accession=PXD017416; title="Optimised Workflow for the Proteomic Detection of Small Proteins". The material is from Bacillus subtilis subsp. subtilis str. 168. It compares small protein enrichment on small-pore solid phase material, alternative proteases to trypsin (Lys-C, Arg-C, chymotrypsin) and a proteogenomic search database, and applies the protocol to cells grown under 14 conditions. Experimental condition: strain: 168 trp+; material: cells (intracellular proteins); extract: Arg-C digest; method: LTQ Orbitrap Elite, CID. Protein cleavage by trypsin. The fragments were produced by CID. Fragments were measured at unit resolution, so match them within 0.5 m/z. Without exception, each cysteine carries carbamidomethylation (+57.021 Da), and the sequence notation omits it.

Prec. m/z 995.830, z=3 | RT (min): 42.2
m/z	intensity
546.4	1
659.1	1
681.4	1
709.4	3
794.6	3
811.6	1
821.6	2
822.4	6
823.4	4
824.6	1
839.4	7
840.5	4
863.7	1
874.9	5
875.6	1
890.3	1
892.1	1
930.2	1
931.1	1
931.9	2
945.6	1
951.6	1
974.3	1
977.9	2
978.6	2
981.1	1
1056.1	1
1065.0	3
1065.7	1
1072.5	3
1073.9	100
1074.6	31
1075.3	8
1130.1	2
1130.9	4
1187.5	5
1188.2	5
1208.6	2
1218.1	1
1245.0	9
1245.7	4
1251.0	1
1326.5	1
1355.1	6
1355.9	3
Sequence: LYGYDNIPSTLPETAGTTGGLTPYQ[+0.9840]AKR [low]; alternatively LYGYDN[+0.9840]IPSTLPETAGTTGGLTPYQAKR [very low]; alternatively LYGYDNIPSTLPETAGTTGGLTPYQAKR via the M+1 peak [very low]
Observed mass: 2984.468 Da
Marked peaks, assuming the first:
546.4	1	unknown
659.1	1	unknown
681.4	1	unknown
709.4	3	unknown
794.6	3	unknown
811.6	1	unknown
821.6	2	unknown
822.4	6	b7-NH3
823.4	4	b7-NH3 iso1
824.6	1	unknown
839.4	7	b7
840.5	4	b7 iso1
863.7	1	unknown
874.9	5	y17++
875.6	1	unknown
890.3	1	unknown
892.1	1	unknown
930.2	1	unknown
931.1	1	unknown
931.9	2	unknown
945.6	1	unknown
951.6	1	unknown
974.3	1	unknown
977.9	2	unknown
978.6	2	unknown
981.1	1	unknown
1056.1	1	unknown
1065.0	3	y21-H2O++
1065.7	1	unknown
1072.5	3	unknown
1073.9	100	y21++
1074.6	31	unknown
1075.3	8	unknown
1130.1	2	unknown
1130.9	4	y22++
1187.5	5	y23++
1188.2	5	unknown
1208.6	2	unknown
1218.1	1	unknown
1245.0	9	y24++
1245.7	4	unknown
1251.0	1	unknown
1326.5	1	unknown
1355.1	6	y26++
1355.9	3	unknown